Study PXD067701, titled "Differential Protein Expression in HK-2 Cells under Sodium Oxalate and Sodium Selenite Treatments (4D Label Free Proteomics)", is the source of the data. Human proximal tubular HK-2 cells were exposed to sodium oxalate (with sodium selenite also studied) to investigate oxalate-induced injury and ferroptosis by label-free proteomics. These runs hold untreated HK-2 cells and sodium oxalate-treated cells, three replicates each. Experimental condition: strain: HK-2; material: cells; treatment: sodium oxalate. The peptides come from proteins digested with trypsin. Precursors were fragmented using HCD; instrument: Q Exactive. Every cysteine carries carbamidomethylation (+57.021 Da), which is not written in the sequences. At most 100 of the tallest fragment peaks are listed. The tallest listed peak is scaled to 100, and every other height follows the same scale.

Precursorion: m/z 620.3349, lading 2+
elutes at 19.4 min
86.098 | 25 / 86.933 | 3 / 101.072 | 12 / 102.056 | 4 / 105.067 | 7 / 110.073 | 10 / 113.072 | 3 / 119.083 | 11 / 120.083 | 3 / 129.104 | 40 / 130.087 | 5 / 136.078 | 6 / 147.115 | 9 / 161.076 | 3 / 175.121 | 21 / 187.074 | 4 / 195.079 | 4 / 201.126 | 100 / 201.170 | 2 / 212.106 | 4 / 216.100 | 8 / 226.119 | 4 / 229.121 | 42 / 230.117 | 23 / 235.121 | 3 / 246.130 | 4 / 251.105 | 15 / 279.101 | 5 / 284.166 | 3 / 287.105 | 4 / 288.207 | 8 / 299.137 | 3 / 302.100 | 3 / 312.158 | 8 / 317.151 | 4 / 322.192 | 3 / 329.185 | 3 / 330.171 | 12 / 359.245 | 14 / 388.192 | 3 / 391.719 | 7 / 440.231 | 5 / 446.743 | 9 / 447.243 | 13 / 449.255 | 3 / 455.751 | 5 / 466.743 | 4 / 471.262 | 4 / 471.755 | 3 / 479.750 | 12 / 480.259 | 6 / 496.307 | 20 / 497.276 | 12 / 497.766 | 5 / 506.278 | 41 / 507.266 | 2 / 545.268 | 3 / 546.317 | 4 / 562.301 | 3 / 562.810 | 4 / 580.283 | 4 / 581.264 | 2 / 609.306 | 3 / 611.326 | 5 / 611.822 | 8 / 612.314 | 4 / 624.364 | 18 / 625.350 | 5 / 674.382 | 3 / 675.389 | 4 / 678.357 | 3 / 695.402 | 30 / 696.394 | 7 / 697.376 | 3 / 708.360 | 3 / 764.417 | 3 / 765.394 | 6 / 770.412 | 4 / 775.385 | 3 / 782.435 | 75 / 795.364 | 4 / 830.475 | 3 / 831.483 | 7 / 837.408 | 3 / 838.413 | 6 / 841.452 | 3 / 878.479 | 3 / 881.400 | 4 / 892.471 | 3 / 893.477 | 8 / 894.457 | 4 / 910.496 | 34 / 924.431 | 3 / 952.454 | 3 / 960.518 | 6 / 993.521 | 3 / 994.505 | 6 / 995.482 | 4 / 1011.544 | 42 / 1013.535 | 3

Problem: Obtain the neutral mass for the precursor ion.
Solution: It is 1238.655 Da, since (m/z − 1.00728) × 2 gives that value.

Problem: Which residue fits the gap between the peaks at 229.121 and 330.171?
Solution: The residue matching the gap of 101.050 is threonine (T), residue mass 101.048.

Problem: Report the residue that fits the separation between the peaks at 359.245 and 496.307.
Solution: Measured gap 137.062 versus residue mass 137.059: a match to histidine (H).

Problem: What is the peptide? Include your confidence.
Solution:
  DITQSAQHALR 99%

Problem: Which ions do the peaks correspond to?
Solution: 86.098 -> imm. L/I; 101.072 -> imm. Q; 110.073 -> imm. H; 175.121 -> y1; 201.126 -> a2; 212.106 -> internal TQ-18; 216.100 -> internal QS; 229.121 -> b2; 230.117 -> internal TQ; 288.207 -> y2; 299.137 -> internal TQS-18; 312.158 -> b3-18; 317.151 -> internal TQS; 322.192 -> internal HAL; 330.171 -> b3; 359.245 -> y3; 391.719 -> y7^2; 446.743 -> y8-18^2; 447.243 -> y8-17^2; 455.751 -> y8^2; 496.307 -> y4; 497.276 -> y9-18^2; 497.766 -> y9-17^2; 506.278 -> y9^2; 545.268 -> b5; 611.326 -> p-18^2; 611.822 -> p-17^2; 624.364 -> y5; 695.402 -> y6; 764.417 -> y7-18; 782.435 -> y7; 893.477 -> y8-17; 910.496 -> y8; 952.454 -> b9; 993.521 -> y9-18; 994.505 -> y9-17; 1011.544 -> y9